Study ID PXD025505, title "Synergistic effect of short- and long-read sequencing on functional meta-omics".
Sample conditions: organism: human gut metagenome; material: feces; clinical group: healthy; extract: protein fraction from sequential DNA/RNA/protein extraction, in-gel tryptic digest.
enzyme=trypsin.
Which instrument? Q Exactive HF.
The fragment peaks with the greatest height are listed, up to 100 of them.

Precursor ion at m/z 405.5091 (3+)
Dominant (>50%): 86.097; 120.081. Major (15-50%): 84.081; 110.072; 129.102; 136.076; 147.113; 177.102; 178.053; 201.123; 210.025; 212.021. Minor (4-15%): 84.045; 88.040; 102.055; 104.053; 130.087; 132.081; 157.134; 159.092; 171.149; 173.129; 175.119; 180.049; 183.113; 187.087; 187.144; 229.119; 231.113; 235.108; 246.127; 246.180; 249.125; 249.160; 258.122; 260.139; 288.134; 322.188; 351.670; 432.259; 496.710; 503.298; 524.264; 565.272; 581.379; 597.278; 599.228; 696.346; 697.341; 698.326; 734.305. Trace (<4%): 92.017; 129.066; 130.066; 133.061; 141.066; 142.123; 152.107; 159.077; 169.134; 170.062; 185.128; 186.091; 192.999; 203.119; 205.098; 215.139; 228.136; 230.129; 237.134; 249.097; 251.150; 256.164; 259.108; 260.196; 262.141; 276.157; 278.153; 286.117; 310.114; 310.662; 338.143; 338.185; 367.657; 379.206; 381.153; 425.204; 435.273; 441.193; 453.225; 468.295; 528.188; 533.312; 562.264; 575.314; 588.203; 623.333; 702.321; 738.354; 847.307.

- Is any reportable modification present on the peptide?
  Negative.

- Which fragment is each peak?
  m/z 120.081: imm F
m/z 177.102: a2
m/z 147.113: y1
m/z 84.081: imm K-NH3
m/z 129.102: y1-H2O
m/z 110.072: imm H
m/z 136.076: imm Y
m/z 130.087: y1-NH3
m/z 88.040: imm D
m/z 734.305: y6
m/z 84.045: imm E-H2O
m/z 187.087: b2-H2O
m/z 102.055: imm E
m/z 496.710: y8-H2O²⁺
m/z 262.141: y2
m/z 441.193: y7²⁺
m/z 205.098: b2
m/z 562.264: y4
m/z 425.204: y3
m/z 367.657: y6²⁺
m/z 310.114: internal-GDH

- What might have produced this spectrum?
  GFEFGDHYDK (99%)

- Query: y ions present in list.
  y1, y2, y3, y4, y6 and y7.

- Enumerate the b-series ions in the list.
  b2.

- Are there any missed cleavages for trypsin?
  It has none.